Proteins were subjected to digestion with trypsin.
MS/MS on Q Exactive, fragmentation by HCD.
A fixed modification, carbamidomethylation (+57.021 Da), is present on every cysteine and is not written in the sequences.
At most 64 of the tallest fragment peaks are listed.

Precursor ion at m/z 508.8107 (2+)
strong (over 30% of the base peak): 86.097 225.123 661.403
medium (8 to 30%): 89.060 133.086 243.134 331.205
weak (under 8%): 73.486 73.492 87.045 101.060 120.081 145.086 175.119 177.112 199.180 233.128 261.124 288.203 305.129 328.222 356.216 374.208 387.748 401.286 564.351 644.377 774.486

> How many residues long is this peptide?
Length: 8 residues.

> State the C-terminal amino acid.
Arginine (R).

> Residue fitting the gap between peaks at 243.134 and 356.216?
The residue mass of leucine or isoleucine (L/I) is 113.084, which matches the gap of 113.082.

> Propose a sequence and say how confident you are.
[Acetyl]-SLLPYLLR
Posterior probability: 0.99

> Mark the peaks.
175.119 is y1, 288.203 is y2, 401.286 is y3, 564.351 is y4, 661.403 is y5, 331.205 is y5++, 774.486 is y6, 387.748 is y6++, 243.134 is b2, 356.216 is b3, 644.377 is y5-NH3, 225.123 is b2-H2O, 328.222 is a3, 233.128 is PY-CO internal, 261.124 is PY internal, 374.208 is LPY internal, 86.097 is L/I immonium

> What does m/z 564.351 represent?
For m/z 564.351, the assignment is y4: the last 4 residues (YLLR), charge 1+.

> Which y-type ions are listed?
y1, y2, y3, y4, y5 and y6.

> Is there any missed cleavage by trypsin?
None present.